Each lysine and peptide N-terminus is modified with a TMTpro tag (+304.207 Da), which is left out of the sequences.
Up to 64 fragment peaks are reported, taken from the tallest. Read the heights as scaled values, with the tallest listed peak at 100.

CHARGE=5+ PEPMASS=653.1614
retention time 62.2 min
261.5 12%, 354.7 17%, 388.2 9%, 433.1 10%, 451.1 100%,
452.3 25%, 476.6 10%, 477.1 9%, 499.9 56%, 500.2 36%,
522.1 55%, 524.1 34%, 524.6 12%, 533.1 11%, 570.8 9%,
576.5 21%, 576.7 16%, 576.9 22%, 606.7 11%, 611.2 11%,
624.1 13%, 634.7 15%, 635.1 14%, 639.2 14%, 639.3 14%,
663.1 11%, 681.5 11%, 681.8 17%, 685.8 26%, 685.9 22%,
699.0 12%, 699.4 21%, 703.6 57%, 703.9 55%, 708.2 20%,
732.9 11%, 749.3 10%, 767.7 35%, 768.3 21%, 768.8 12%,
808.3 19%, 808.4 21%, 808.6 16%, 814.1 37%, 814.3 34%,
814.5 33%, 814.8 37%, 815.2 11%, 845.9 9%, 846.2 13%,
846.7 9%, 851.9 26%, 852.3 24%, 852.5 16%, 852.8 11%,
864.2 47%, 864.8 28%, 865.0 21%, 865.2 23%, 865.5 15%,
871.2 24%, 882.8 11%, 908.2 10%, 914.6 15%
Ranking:
#1 N(+0.98)GFIQSLKDDPSQSTNVLGEAK, moderate
Marked peaks:
261.5 12% [unassigned], 354.7 17% [unassigned], 388.2 9% [unassigned], 433.1 10% [y1-18 or b5^2], 451.1 100% [y1],
452.3 25% [y1 M+1], 476.6 10% [unassigned], 477.1 9% [b2], 499.9 56% [unassigned], 500.2 36% [unassigned],
522.1 55% [y2], 524.1 34% [unassigned], 524.6 12% [unassigned], 533.1 11% [unassigned], 570.8 9% [unassigned],
576.5 21% [unassigned], 576.7 16% [unassigned], 576.9 22% [unassigned], 606.7 11% [unassigned], 611.2 11% [unassigned],
624.1 13% [b3], 634.7 15% [unassigned], 635.1 14% [unassigned], 639.2 14% [unassigned], 639.3 14% [unassigned],
663.1 11% [unassigned], 681.5 11% [unassigned], 681.8 17% [unassigned], 685.8 26% [unassigned], 685.9 22% [unassigned],
699.0 12% [unassigned], 699.4 21% [unassigned], 703.6 57% [unassigned], 703.9 55% [unassigned], 708.2 20% [y4],
732.9 11% [unassigned], 749.3 10% [b8^2], 767.7 35% [y12^2], 768.3 21% [unassigned], 768.8 12% [unassigned],
808.3 19% [unassigned], 808.4 21% [unassigned], 808.6 16% [unassigned], 814.1 37% [unassigned], 814.3 34% [unassigned],
814.5 33% [unassigned], 814.8 37% [unassigned], 815.2 11% [unassigned], 845.9 9% [unassigned], 846.2 13% [unassigned],
846.7 9% [unassigned], 851.9 26% [unassigned], 852.3 24% [unassigned], 852.5 16% [unassigned], 852.8 11% [unassigned],
864.2 47% [b10^2], 864.8 28% [unassigned], 865.0 21% [unassigned], 865.2 23% [unassigned], 865.5 15% [unassigned],
871.2 24% [unassigned], 882.8 11% [y14^2], 908.2 10% [unassigned], 914.6 15% [unassigned]

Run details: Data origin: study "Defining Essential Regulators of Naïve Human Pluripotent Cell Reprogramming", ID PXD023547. Organism: Homo sapiens. Sample details: material: pluripotent stem cell chromatin; extract: anti-PCGF3+5 chromatin immunoprecipitation (RIME). Protease used: trypsin. Acquired on Orbitrap Fusion Lumos with CID. Fragments were measured at unit resolution, so match them within 0.5 m/z.